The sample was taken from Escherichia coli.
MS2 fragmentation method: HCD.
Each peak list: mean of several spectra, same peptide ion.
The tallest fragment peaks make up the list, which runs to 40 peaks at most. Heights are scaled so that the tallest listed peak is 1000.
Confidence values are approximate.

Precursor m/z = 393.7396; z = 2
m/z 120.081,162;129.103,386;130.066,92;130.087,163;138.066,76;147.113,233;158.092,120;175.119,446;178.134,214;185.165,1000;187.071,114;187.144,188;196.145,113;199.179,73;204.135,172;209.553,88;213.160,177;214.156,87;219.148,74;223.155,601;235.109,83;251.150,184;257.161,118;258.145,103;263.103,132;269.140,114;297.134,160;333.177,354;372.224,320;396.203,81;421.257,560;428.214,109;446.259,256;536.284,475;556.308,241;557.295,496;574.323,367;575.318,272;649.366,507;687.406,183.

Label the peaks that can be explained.
y1 147.113; y3 333.177; y4 446.259; y5 574.323; y6 687.406; b2 213.160; y1-H2O 129.103; y1-NH3 130.087; y2-H2O 258.145; y5-H2O 556.308; y5-NH3 557.295; a2 185.165; internal-QLGE 428.214; y5 iso1 575.318

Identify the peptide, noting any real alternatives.
VIQLGEK
Posterior probability: 0.99

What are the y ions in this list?
y1, y3, y4, y5 and y6.

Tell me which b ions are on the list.
b2.

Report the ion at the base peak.
Assignment for m/z 185.165: a2, i.e. the first 2 residues (VI), charge 1+, minus CO.

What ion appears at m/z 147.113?
m/z: 147.113 | Ion: y1 | Description: the last residue (K), charge 1+